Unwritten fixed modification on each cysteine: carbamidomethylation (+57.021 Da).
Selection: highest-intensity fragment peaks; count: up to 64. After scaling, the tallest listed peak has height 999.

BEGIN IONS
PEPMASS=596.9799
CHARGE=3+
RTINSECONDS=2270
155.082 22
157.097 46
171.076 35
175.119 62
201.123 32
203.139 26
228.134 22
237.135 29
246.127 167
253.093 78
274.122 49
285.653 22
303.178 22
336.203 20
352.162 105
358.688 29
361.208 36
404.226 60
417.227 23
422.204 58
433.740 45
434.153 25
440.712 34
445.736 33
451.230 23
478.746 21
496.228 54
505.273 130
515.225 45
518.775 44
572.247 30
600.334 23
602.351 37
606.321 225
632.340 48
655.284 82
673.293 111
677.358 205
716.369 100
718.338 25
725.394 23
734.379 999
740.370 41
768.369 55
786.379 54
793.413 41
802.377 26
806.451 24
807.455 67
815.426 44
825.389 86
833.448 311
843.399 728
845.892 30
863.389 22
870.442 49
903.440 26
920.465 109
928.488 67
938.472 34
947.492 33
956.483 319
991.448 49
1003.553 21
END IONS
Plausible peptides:
- DHVYGTLGIVGATTTQR (prob. 0.99)
Formula: C77H125N23O26 | Theoretical neutral mass: 1787.9166 Da | Bond coverage: 15 of 16 | Protein: Periostin (POSTN, Q15063) | Residues: 99-115 | Protein's organism: Homo sapiens | Observed mass: 1787.918 Da | Specificity: one end was not made by the enzyme
Ion assignments:
175.119 → y1
303.178 → y2
404.226 → y3
505.273 → y4
606.321 → y5
677.358 → y6
734.379 → y7
833.448 → y8
417.227 → y8++
1003.553 → y10
253.093 → b2
352.162 → b3
515.225 → b4
572.247 → b5
673.293 → b6
786.379 → b7
843.399 → b8
422.204 → b8++
956.483 → b9
478.746 → b9++
716.369 → y7-H2O
358.688 → y7-H2O++
655.284 → b6-H2O
768.369 → b7-H2O
825.389 → b8-H2O
938.472 → b9-H2O
928.488 → a9
157.097 → internal-VG
228.134 → internal-VGA
237.135 → internal-HV

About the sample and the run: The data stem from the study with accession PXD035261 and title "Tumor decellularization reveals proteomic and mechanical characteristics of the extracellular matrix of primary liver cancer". The sample was taken from Homo sapiens. The proteins were cleaved with trypsin. The peptide ions were fragmented by HCD; the mass spectrometer was Orbitrap Fusion Lumos.